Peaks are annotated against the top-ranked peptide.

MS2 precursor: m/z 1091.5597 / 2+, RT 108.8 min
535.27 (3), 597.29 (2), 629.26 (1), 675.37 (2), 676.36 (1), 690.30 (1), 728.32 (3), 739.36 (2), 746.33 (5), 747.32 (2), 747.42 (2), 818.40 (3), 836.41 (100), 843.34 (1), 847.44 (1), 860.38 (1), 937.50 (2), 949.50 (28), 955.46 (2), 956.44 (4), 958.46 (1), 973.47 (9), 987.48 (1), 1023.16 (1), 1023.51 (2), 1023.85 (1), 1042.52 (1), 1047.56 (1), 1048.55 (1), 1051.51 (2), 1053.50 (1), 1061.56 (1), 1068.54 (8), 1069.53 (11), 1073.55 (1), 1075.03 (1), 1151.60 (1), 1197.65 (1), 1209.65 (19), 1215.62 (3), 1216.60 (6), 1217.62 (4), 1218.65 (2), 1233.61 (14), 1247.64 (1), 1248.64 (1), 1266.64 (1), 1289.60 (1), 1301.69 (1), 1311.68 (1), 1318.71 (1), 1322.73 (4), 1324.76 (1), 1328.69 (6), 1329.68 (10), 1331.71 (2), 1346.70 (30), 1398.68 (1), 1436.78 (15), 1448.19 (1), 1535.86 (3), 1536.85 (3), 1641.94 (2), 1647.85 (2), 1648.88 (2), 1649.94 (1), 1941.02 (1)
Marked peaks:
- 535.27: y5
- 739.36: y7
- 836.41: y8
- 949.50: y9
- 1209.65: y11
- 1322.73: y12
- 1436.78: y13
- 1535.86: y14
- 746.33: b7
- 860.38: b8
- 973.47: b9
- 1233.61: b11
- 1346.70: b12
- 1647.85: b15
- 818.40: y8-H2O
- 629.26: b6-H2O
- 728.32: b7-H2O
- 955.46: b9-H2O
- 956.44: b9-NH3
- 1068.54: b10-H2O
- 1069.53: b10-NH3
- 1216.60: b11-NH3
- 1328.69: b12-H2O
- 1329.68: b12-NH3
- 1536.85: y14 iso1
Sequence: MSEGELVNLIFLPGFSTAEK (probable, 90%)
Chemical formula: C99H156N22O31S; Theoretical neutral mass: 2181.1028 Da; Mass error: +1.0 ppm; Intensity explained: 82%; Observed mass: 2181.105 Da

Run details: Protein digestion was performed with trypsin. Which instrument and fragmentation? LTQ Orbitrap Velos and CID.